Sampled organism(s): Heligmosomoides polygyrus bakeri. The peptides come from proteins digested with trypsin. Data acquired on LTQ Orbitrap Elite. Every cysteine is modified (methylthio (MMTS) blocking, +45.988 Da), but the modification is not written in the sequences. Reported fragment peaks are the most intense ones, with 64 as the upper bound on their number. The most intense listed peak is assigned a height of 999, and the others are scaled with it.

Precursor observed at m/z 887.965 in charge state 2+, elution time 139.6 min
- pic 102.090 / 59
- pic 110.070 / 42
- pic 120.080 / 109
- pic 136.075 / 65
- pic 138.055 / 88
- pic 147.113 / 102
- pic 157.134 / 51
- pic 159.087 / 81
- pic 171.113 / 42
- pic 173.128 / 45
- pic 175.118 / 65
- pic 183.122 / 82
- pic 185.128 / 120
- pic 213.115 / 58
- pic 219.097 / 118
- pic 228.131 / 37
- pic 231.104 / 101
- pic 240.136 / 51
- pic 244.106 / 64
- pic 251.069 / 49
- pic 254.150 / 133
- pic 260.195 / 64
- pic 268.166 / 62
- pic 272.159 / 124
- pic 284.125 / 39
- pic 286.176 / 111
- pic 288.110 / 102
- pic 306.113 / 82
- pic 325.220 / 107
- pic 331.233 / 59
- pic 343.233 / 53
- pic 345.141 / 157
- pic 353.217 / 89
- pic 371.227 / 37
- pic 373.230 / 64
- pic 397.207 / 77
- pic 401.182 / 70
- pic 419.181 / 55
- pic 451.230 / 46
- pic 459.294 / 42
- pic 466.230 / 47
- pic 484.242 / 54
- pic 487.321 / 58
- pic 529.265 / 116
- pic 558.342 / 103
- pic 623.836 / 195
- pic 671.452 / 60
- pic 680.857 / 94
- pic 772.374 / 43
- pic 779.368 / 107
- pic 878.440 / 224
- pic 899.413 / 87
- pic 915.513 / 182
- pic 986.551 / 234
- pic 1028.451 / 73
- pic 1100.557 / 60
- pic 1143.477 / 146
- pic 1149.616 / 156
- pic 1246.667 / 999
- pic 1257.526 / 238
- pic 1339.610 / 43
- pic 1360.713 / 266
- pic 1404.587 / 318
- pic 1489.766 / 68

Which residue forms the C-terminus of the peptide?
Lysine, i.e. K.

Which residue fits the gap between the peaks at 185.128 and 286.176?
Here the gap is 101.048, a match for threonine (T) with its residue mass of 101.048.

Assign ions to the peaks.
y1: 147.11
y2: 260.20
y4: 487.32
y6: 671.45
y8: 915.51
y9: 986.55
y10: 1149.62
y11: 1246.67
y11++: 623.84
y12: 1360.71
y12++: 680.86
y13: 1489.77
b2: 185.13
b3: 286.18
b5: 529.27
b3-H2O: 268.17
b4-H2O: 397.21
a2: 157.13
TEN internal: 345.14
Y immonium: 136.08

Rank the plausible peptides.
IATENPYADEIANLLK [99%]

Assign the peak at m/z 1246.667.
m/z 1246.667 is labelled y11, which refers to the last 11 residues (PYADEIANLLK), charge 1+.